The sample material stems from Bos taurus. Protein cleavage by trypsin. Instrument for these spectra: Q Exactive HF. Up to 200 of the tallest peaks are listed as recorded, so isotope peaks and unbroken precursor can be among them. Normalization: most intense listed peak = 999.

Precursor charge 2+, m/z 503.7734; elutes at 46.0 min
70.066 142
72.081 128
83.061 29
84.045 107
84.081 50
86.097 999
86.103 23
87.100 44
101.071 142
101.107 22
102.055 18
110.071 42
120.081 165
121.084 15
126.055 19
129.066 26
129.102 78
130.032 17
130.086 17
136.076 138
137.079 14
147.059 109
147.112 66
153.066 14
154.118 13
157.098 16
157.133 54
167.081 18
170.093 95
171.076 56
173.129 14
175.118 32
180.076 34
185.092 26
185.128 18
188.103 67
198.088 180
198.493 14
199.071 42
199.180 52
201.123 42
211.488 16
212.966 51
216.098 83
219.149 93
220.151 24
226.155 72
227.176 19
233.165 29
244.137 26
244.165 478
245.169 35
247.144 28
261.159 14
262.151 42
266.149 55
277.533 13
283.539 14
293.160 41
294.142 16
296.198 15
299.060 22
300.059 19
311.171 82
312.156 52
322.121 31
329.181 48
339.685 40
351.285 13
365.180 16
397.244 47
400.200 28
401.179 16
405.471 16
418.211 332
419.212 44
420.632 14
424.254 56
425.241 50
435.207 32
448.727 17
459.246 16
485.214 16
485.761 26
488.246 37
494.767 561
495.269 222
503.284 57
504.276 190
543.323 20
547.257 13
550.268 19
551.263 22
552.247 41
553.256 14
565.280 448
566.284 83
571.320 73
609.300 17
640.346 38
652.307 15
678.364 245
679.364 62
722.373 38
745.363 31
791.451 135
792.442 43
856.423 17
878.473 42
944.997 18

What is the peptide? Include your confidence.
QSLLFC(pam)PK, probability 99%

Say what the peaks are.
ion	m/z
Imm-P	70.066
Imm-Q-NH3	84.045
Imm-K-NH3	84.081
Imm-L/I	86.097
Imm-L/I M+1	87.100
a1	101.071
Imm-K	101.107
Imm-F	120.081
Imm-F M+1	121.084
y1-H2O	129.102
y1-NH3	130.086
y1	147.112
int(SL-CO)	173.129
a2	188.103
b2-H2O	198.088
b2-NH3	199.071
int(LL-CO)	199.180
int(SL)	201.123
b2	216.098
y2-H2O	226.155
int(LL)	227.176
int(LF-CO)	233.165
y2	244.165
y2 M+1	245.169
int(LF)	261.159
b3-H2O	311.171
b3-NH3	312.156
int(FC(pam))	322.121
b3	329.181
y5++	339.685
y3-H2O	400.200
y3	418.211
y3 M+1	419.212
b4-H2O	424.254
b4-NH3	425.241
int(LFC(pam))	435.207
p-H2O++	494.767
p-H2O++ M+1	495.269
y4	565.280
y4 M+1	566.284
b5-H2O	571.320
y5	678.364
y5 M+1	679.364
b6-H2O	745.363
y6	791.451
y7	878.473

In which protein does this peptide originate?
OCIA domain-containing protein 2 (OCIAD2, Q3SYY7), residues 22 to 29.